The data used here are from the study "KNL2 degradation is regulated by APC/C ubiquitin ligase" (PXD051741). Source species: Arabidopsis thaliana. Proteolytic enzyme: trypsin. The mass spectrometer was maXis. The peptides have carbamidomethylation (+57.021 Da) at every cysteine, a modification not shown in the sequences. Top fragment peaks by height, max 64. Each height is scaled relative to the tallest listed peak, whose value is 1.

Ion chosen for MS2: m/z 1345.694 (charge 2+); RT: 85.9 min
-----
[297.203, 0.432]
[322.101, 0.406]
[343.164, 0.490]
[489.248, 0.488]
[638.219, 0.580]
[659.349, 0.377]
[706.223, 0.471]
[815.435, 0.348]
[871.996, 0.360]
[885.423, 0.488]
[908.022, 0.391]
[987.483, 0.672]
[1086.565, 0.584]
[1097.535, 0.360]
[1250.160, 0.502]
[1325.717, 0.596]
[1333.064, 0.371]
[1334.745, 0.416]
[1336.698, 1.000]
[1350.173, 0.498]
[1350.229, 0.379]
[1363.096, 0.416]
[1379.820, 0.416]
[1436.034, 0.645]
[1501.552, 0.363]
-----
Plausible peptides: {"IEAIADTPSFLFLWVGDGVGLEQGR": "60%"}
What each peak is:
-----
[297.203, 0.432] ?
[322.101, 0.406] ?
[343.164, 0.490] ?
[489.248, 0.488] y4+
[638.219, 0.580] ?
[659.349, 0.377] y6+
[706.223, 0.471] ?
[815.435, 0.348] y8+
[871.996, 0.360] ?
[885.423, 0.488] ?
[908.022, 0.391] ?
[987.483, 0.672] y10+
[1086.565, 0.584] y11+
[1097.535, 0.360] ?
[1250.160, 0.502] ?
[1325.717, 0.596] ?
[1333.064, 0.371] ?
[1334.745, 0.416] ?
[1336.698, 1.000] p-H2O++
[1350.173, 0.498] ?
[1350.229, 0.379] ?
[1363.096, 0.416] ?
[1379.820, 0.416] ?
[1436.034, 0.645] ?
[1501.552, 0.363] ?
-----